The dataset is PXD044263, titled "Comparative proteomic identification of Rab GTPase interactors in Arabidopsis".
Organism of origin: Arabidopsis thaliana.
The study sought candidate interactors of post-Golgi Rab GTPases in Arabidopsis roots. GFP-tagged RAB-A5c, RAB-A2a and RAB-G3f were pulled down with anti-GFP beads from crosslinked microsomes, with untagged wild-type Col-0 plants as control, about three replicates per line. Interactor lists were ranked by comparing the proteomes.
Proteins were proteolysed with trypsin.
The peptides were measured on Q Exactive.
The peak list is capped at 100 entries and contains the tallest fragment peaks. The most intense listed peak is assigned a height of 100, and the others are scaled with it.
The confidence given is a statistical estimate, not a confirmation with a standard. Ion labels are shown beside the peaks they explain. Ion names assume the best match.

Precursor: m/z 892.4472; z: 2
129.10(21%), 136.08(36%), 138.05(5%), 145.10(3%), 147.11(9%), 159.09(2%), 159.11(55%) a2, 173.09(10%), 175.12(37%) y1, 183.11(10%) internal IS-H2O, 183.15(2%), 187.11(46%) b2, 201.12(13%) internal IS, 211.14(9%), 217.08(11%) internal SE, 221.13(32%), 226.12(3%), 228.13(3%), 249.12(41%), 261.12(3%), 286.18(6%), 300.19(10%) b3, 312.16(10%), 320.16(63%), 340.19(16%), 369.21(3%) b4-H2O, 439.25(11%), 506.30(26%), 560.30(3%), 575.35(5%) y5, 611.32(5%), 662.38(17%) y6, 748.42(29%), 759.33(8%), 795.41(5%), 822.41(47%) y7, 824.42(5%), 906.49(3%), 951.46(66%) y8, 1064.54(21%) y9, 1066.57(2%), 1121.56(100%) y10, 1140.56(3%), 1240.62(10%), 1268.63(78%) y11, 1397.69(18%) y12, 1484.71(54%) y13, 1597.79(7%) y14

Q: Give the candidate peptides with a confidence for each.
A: SVISEFGLEC(cam)SSSLLR
Assignment confidence: secure, 99%
Close rivals: none in contention

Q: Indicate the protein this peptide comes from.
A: Organic cation/carnitine transporter 6 (OCT6, Q9SA36), residues 108 to 123 (not unique: other genes encoding it, 4).

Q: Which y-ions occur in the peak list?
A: y1, y5, y6, y7, y8, y9, y10, y11, y12, y13 and y14.

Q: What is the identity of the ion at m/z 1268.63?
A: m/z 1268.63, ion y11, the last 11 residues (FGLECSSSLLR), charge 1+.